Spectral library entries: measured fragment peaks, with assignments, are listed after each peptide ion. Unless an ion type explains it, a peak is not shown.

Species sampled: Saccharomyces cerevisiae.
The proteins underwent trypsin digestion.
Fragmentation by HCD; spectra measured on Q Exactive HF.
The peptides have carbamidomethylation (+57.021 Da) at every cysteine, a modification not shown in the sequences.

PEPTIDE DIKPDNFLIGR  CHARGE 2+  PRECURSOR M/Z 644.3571
120.081 6 F immonium
175.120 3 y1
201.123 14 a2
229.118 2 b2
232.140 3 y2
458.308 2 y4
466.253 5 y8^2+
521.788 4 y9-17^2+
530.301 18 y9^2+
605.378 2 y5
719.421 13 y6
834.450 5 y7
914.468 3 y8-17
931.499 100 y8
1059.591 7 y9
Match confidence: confident, 99%

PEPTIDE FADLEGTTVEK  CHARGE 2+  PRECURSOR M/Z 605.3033
120.081 100 F immonium
129.103 29 y1-18
147.113 13 y1
191.118 43 a2
219.113 24 b2
334.140 37 b3
634.343 30 y6
763.385 27 y7
876.467 17 y8
991.495 40 y9
1062.533 15 y10
Match confidence: confident, 99%